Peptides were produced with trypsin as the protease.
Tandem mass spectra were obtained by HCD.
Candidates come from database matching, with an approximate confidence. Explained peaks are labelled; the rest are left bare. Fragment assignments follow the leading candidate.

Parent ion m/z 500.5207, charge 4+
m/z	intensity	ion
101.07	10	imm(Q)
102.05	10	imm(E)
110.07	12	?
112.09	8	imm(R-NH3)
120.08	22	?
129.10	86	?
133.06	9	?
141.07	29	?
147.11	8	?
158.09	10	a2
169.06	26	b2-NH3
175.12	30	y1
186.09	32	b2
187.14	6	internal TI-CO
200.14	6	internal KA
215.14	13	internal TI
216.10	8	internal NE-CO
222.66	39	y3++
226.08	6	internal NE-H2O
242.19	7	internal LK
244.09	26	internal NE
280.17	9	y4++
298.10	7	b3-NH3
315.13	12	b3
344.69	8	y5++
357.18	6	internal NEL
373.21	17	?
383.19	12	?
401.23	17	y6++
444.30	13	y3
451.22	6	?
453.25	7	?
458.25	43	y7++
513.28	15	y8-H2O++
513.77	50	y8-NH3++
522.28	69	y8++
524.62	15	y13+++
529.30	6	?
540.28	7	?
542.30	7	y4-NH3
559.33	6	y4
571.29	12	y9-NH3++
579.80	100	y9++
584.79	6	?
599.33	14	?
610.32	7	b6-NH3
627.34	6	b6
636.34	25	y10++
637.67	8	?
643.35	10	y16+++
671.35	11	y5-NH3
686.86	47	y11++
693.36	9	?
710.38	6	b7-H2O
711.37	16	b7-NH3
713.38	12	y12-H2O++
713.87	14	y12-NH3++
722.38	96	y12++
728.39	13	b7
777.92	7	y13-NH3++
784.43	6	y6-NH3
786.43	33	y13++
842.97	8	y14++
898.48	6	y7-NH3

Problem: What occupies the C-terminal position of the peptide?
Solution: R (arginine).

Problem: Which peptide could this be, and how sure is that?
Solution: ANELKATIDQNLEDLRR (confidence 99%)

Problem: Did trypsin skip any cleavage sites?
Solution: 2 skipped, after K5 and R16.

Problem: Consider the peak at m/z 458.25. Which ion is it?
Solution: m/z 458.25: y7++, the last 7 residues (NLEDLRR), charge 2+.

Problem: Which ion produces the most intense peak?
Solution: The m/z 579.80 peak is y9++, meaning the last 9 residues (DQNLEDLRR), charge 2+.